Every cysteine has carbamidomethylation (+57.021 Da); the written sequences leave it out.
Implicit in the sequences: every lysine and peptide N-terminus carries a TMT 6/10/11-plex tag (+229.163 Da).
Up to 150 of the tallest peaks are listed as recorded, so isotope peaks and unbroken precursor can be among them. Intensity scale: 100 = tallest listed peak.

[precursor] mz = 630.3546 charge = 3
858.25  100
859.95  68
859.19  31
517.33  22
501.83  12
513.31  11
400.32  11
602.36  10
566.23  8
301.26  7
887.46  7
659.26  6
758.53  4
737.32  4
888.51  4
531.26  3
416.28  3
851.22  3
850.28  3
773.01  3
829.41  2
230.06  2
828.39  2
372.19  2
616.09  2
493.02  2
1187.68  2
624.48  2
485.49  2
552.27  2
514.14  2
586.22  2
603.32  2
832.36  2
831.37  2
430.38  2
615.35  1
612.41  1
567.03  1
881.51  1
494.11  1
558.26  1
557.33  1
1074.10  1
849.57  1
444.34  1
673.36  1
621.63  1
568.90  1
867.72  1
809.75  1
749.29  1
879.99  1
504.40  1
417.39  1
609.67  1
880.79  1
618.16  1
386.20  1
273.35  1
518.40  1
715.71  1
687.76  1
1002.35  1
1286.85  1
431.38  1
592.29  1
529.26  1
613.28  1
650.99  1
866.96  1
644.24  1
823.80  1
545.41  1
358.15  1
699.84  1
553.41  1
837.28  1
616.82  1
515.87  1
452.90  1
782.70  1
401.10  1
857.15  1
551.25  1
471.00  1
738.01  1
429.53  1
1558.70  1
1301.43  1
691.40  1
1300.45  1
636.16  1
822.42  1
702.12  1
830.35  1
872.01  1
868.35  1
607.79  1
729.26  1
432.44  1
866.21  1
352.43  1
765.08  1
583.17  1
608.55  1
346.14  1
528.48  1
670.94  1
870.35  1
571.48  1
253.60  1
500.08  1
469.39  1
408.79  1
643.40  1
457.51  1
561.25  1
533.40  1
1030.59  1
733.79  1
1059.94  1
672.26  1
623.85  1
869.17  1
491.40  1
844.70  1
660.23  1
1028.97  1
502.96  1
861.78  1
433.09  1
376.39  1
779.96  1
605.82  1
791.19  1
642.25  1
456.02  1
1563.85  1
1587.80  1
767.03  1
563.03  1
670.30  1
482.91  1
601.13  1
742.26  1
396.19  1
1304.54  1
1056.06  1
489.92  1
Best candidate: KVNSDEVGGEALGR 99%
Molecular formula: C74[13C]8H139N21[15N]2O27; Calculated mass: 1888.0420 Da; Intensity explained: 37%; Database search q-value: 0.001; Order taken from the database: K1-E6, G9-E10
Fragment matches:
416.28: y4
417.39: y4 M+1
501.83: y10++ or b5++
566.23: b6++
602.36: y6
603.32: y6 M+1
659.26: y7
660.23: y7 M+1
737.32: b10++
758.53: y8
773.01: b11++
829.41: b12++
858.25: b13++

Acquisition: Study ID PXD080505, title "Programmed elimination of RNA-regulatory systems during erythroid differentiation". Species listed for the study: Homo sapiens and Mus musculus. Sample conditions: material: sorted blood reticulocytes; method: TMT multiplexed, SPS-MS3 with FAIMS; fraction: BPRP fraction 03. Digested with trypsin. Fragmentation used: CID. Fragment m/z values are accurate only to about 0.5.